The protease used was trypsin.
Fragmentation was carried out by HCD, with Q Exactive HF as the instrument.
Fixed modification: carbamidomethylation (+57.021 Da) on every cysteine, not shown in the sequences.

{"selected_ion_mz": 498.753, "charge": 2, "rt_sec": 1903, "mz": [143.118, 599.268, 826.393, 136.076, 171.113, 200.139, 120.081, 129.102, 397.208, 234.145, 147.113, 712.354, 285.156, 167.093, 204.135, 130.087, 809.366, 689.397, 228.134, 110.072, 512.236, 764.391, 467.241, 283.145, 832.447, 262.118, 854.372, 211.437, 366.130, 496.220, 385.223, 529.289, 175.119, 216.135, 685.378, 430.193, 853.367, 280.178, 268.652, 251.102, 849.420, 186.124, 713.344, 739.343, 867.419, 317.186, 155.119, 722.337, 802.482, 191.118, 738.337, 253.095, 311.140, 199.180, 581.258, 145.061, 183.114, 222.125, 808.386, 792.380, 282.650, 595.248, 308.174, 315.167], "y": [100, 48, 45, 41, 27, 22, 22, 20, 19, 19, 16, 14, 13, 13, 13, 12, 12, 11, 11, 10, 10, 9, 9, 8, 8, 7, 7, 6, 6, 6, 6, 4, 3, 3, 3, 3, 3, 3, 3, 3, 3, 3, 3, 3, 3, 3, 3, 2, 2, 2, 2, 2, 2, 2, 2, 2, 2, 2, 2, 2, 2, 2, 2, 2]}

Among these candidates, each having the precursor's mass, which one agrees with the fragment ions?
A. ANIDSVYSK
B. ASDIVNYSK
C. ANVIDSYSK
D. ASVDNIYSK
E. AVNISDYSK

E, namely AVNISDYSK.

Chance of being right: 0.99
Fragment assignments:
147.11 y1
234.15 y2
397.21 y3
512.24 y4
599.27 y5
712.35 y6
826.39 y7
171.11 b2
285.16 b3
129.10 y1-H2O
130.09 y1-NH3
216.14 y2-H2O
581.26 y5-H2O
808.39 y7-H2O
809.37 y7-NH3
143.12 a2
200.14 NI-CO internal
228.13 NI internal
251.10 YS internal
315.17 NIS internal
366.13 SDY internal
430.19 NISD internal
136.08 immonium Y